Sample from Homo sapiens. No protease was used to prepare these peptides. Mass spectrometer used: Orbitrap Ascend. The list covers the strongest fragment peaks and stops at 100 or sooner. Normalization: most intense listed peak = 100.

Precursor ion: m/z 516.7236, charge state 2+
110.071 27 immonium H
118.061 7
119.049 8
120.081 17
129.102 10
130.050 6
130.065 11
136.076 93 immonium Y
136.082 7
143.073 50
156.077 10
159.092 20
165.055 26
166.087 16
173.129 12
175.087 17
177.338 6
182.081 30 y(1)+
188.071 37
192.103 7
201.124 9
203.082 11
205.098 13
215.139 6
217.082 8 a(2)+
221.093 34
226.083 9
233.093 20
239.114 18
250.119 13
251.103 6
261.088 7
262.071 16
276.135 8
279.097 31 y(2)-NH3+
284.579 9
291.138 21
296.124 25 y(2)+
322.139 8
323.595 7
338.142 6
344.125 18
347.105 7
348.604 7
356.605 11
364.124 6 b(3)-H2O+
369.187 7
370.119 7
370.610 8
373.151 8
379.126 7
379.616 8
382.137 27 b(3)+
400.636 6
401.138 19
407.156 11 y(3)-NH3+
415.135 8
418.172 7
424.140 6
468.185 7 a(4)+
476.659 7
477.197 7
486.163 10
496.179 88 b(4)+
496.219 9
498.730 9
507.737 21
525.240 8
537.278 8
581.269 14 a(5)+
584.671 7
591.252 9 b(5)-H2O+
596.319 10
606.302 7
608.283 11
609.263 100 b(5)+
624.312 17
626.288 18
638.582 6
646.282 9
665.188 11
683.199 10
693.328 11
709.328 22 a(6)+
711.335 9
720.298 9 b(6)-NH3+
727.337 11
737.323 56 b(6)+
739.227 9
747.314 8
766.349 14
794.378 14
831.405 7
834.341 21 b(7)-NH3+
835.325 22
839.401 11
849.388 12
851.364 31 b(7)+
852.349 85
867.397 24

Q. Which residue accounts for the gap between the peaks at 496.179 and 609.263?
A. Observed difference: 113.084. Matching residue: leucine or isoleucine (L/I). Residue mass: 113.084.

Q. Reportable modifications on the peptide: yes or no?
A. No, there is none to report.

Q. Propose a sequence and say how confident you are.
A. DEHNIQNY
Reliability: 99%

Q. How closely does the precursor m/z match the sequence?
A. That is an error of +1.8 ppm, since the calculated m/z is 516.7227.